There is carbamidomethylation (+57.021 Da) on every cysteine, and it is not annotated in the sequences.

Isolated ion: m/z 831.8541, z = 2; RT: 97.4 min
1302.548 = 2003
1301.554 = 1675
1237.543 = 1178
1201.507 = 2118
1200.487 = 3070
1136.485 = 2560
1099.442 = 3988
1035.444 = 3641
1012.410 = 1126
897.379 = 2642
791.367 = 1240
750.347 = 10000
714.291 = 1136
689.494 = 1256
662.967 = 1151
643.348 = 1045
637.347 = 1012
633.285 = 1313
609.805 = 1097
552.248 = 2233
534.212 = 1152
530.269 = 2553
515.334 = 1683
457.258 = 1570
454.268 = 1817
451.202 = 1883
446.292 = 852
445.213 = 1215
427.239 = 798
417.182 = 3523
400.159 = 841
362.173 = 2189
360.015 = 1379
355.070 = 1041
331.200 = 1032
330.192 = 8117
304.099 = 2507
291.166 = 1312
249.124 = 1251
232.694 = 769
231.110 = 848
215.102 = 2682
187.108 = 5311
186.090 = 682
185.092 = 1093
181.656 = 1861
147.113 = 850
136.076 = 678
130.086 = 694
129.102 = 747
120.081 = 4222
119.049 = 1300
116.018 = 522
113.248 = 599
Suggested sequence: DVFTTSDM(ox)PTTCGSK - confident
Mass error: +1.4 ppm | Share of listed intensity explained: 55% | Bond coverage: 11 of 14 | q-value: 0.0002 | Protein: Glutamyl-tRNA(Gln) amidotransferase subunit A (gatA, P9WQA1) | Protein positions: 82-96 | Precursor neutral mass: 1661.694 Da | Order not fixed by the main ion series: D1-V2, P9-T10, G13-S14
Ion assignments:
| m/z | ion |
|---|---|
| 750.347 | y7 |
| 187.108 | a2 |
| 120.081 | immonium F |
| 1099.442 | y10 |
| 1035.444 | y10-CH4SO |
| 1200.487 | y11 |
| 215.102 | b2 |
| 897.379 | y8 |
| 1136.485 | y11-CH4SO |
| 552.248 | y5 |
| 362.173 | b3 |
| 1302.548 | y12 iso1 |
| 451.202 | y4 |
| 1301.554 | y12 |
| 633.285 | b6-H2O |
| 291.166 | y3 |
| 249.124 | FT internal |
| 445.213 | b4-H2O |
| 1237.543 | y12-CH4SO |
| 1012.410 | y9 |
| 147.113 | y1 |
| 129.102 | y1-H2O |
| 130.086 | y1-NH3 |

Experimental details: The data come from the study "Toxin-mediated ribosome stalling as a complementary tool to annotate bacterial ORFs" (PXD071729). In terms of species, the sample is from Mycobacterium tuberculosis H37Rv. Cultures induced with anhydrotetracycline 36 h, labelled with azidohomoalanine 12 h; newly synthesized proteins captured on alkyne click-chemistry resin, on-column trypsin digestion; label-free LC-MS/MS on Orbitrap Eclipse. The protease used was trypsin. The spectra were recorded on Orbitrap Eclipse.